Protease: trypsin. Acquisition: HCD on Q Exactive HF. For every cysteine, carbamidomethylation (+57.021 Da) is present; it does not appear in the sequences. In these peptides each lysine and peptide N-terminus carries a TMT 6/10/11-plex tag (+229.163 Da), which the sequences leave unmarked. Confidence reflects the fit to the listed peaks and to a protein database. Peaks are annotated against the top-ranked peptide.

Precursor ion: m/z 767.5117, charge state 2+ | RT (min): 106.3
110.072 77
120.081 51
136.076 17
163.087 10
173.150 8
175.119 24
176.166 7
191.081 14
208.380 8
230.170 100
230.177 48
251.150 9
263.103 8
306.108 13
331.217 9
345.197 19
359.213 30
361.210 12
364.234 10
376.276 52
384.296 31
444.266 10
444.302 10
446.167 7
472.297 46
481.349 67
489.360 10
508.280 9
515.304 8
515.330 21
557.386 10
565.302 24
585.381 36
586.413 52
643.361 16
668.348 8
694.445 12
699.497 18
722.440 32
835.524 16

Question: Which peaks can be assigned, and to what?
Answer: 230.170 [intact tag]; 110.072 [imm. H]; 586.413 [y3+]; 376.276 [y1+]; 472.297 [b2+]; 585.381 [b3+]; 722.440 [b4+]; 359.213 [b1+]; 699.497 [y4+]; 835.524 [b5+]; 694.445 [a4+]; 489.360 [y2+]; 444.302 [a2+]; 364.234 [internal LIH]; 557.386 [a3+]; 331.217 [a1+]; 251.150 [internal IH]

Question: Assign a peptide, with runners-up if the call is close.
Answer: {"ELIHLLPIK": "very strong, 99%"}

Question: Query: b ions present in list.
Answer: b1, b2, b3, b4 and b5.

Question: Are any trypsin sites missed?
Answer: It has none.